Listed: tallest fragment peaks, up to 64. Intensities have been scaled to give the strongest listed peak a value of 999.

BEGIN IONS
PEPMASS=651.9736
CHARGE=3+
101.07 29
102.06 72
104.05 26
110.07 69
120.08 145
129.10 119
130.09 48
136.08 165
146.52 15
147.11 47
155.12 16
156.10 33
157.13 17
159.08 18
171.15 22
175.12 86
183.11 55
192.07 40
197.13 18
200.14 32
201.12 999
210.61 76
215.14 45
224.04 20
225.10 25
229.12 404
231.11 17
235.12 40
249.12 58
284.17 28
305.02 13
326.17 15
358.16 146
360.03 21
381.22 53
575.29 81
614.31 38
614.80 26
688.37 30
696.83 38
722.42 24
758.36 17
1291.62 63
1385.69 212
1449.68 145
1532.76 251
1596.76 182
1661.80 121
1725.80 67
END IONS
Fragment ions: y(1) = 175.12, y(6) = 575.29, y(7) = 688.37, y(13) = 1291.62, y(14)++ = 696.83, y(15) = 1449.68, y(16) = 1596.76, y(17) = 1725.80, b(2) = 229.12, b(3) = 358.16, y(15)-CH4SO = 1385.69, y(16)-CH4SO = 1532.76, y(17)-CH4SO = 1661.80, a(2) = 201.12, internal GT = 159.08, imm E = 102.06, imm M = 104.05, imm F = 120.08
Peptide call: DLEFGTGGM(+15.99)RGEIGAGTNR (confidence 90%)
Modifications: oxidation on M9 | Molecular formula: C79H128N26O30S | Mass error: -1.1 ppm | Explained intensity: 71% | Taxon: Bacillus subtilis

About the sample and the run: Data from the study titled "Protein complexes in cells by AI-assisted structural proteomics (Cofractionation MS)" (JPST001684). The sample derives from Bacillus subtilis subsp. subtilis str. 168. Recorded for this sample: strain: 168. Digest: trypsin. Data acquired on Q Exactive.